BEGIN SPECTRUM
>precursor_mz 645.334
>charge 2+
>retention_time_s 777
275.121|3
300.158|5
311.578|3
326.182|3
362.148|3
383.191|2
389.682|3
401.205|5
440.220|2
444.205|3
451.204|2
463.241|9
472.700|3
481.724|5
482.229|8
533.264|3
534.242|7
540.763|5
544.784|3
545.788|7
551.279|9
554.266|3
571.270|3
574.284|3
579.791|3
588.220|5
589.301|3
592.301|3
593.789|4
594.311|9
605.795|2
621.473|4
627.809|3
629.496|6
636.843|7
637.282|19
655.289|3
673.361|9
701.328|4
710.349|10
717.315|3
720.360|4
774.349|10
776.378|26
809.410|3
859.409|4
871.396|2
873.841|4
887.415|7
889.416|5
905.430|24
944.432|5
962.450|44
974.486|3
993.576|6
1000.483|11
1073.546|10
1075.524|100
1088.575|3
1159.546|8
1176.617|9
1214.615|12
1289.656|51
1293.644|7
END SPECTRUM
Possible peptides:
1) LTIGEGQQHHLG | 0.99
Modifications: none
Calculated monoisotopic mass: 1288.6524 Da
Cleavages seen: 8 of 11
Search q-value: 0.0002
From protein: Fibrinogen gamma chain (FGG, P02679)
Position in protein: 418-429
Taxon: Homo sapiens
Specificity: one end was not made by the enzyme
Assignments:
y10+: 1075.524
prec+: 1289.656
y9+: 962.450
y7+: 776.378
y8+: 905.430
b11+: 1214.615
b10++: 551.279
y4+: 463.241
y11-NH3+: 1159.546
y8-H2O+: 887.415
internal TIGE: 401.205
y9++: 481.724
y9-H2O+: 944.432
y11-H2O++: 579.791
y3+: 326.182
b8-H2O+: 809.410
y8-H2O++: 444.205
internal GQQH: 451.204

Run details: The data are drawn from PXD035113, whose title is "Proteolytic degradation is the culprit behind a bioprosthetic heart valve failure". This sample is of Homo sapiens origin. Leaflet tissue homogenised in T-PER with protease inhibitors, acetone precipitation, urea, DTT/iodoacetamide, trypsin digestion, C18 ZipTip desalting; nanoUHPLC C18 (Bruker Fifteen column), timsTOF Pro DDA-PASEF, positive mode. Protein digestion was performed with trypsin.